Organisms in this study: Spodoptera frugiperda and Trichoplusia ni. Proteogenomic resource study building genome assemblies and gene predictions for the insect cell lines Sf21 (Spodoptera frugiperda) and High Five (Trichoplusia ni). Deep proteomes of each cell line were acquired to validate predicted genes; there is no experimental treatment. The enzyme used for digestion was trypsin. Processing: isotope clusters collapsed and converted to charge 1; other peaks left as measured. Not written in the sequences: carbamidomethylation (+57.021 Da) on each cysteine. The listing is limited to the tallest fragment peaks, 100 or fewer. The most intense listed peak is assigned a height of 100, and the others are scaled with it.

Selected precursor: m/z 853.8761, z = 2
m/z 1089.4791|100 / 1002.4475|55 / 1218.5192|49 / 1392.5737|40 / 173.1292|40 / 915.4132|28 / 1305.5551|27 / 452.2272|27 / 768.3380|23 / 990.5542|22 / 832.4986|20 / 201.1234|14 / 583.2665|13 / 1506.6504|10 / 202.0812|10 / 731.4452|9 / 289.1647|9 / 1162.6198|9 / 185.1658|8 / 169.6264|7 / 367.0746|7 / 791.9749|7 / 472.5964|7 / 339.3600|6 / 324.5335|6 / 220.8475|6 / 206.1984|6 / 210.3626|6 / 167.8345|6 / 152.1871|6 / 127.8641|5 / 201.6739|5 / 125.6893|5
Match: SLNSSESSFNAMYGGR
Confidence: secure, 99%
Not ruled out: none
Mods: none
Theoretical neutral mass: 1705.7366 Da
Precursor mass error: +0.6 ppm
Matched intensity: 74%
Backbone bonds with an ion: 11 of 15
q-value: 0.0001
Measured neutral mass: 1705.738 Da
Fragment annotation: {"289.1647": "y3", "452.2272": "y4", "583.2665": "y5", "768.3380": "y7", "915.4132": "y8", "1002.4475": "y9", "1089.4791": "y10", "1218.5192": "y11", "1305.5551": "y12", "1392.5737": "y13", "1506.6504": "y14", "201.1234": "b2", "173.1292": "a2", "202.0812": "int. NS"}